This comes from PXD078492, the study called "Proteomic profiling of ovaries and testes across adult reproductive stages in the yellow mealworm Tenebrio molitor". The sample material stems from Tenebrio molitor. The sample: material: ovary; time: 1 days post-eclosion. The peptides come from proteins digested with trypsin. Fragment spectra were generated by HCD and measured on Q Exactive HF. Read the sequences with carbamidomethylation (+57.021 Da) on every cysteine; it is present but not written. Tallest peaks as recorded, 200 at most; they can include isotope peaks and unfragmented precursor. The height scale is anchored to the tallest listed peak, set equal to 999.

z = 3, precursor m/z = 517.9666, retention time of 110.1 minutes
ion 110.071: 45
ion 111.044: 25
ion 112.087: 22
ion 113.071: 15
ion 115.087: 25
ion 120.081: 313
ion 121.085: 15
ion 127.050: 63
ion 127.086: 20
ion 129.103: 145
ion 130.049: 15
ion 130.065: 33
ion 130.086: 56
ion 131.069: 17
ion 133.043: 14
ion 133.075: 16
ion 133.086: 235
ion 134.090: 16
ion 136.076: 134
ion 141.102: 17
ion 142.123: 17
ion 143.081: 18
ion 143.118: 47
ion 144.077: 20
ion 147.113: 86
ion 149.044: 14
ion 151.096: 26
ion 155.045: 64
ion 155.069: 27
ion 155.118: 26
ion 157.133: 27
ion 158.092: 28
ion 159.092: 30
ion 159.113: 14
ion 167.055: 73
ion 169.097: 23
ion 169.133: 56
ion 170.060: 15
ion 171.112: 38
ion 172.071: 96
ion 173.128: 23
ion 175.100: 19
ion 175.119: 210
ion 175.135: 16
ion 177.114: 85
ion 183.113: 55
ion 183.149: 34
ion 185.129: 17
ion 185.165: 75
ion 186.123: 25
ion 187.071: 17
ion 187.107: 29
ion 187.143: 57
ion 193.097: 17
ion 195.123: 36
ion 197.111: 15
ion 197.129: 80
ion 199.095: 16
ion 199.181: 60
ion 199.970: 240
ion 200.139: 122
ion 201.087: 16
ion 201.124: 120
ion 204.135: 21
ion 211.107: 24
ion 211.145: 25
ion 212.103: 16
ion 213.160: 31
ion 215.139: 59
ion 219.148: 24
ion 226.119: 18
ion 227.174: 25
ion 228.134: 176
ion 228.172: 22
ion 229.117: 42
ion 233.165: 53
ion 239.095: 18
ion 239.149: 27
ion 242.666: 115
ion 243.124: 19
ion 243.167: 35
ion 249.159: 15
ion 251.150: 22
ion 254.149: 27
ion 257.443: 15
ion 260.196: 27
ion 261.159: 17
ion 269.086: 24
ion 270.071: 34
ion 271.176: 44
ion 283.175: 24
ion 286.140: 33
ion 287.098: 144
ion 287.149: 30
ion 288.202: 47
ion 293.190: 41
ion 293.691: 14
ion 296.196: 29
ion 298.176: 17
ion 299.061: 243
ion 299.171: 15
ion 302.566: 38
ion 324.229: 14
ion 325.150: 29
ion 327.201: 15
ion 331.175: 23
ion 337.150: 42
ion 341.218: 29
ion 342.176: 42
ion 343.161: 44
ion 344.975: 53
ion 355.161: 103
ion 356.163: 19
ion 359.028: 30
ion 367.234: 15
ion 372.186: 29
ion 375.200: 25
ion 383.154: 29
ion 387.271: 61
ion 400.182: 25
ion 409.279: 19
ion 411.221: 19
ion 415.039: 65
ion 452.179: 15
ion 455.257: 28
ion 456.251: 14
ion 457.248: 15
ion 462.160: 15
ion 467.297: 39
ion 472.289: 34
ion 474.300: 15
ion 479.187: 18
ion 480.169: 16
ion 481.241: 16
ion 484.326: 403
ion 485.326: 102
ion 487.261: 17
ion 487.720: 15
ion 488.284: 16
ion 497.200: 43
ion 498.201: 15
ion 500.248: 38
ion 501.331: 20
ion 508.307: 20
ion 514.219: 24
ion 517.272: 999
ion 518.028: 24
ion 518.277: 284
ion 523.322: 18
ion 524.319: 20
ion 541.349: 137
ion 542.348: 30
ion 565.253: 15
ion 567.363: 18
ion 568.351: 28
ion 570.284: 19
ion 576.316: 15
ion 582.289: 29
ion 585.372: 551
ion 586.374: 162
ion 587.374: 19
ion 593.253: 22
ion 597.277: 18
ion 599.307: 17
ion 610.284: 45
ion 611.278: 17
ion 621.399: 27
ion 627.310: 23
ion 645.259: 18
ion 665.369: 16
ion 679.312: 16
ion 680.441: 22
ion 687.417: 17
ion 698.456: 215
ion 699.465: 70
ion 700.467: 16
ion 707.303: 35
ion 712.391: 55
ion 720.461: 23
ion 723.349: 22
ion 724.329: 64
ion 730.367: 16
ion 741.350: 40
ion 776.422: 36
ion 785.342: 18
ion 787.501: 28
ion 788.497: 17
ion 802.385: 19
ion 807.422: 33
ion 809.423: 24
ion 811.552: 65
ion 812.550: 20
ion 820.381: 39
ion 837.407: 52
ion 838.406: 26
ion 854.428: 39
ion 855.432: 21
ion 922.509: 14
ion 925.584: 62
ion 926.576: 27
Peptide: GNDINLNLITPVLR
Posterior probability: 0.99
Also possible: nothing close
Modified residues: none
Calculated monoisotopic mass: 1550.8780 Da
Backbone bonds with an ion: 11 of 13
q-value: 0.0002
Stretches of unproven order: G1-N2, N5-L6
Identified fragments:
585.372	y(5)
484.326	y(4)
698.456	y(6)
175.119	y(1)
586.374	y(5) 13C
287.098	b(3)
242.666	y(4)++
485.326	y(4) 13C
172.071	b(2)
699.465	y(6) 13C
724.329	b(7)-NH3
155.045	b(2)-NH3
925.584	y(8)
387.271	y(3)
837.407	b(8)-NH3
288.202	y(2)
610.284	b(6)-NH3
271.176	y(2)-NH3
343.161	internal NDI
497.200	b(5)-NH3
342.176	internal NLN
293.190	y(5)++
741.350	b(7)
467.297	y(4)-NH3
854.428	b(8)
243.167	y(4)++ 13C
270.071	b(3)-NH3
383.154	b(4)-NH3
372.186	a(4)
341.218	y(6)-NH3++
158.092	y(1)-NH3
568.351	y(5)-NH3
838.406	b(8)-NH3 13C
400.182	b(4)
269.086	b(3)-H2O
627.310	b(6)
723.349	b(7)-H2O
112.087	immonium R-NH3
680.441	y(6)-H2O
855.432	b(8) 13C
144.077	a(2)
587.374	y(5) 13C2
567.363	y(5)-H2O
298.176	internal TPV
700.467	y(6) 13C2
498.201	b(5)-NH3 13C
293.691	y(5)++ 13C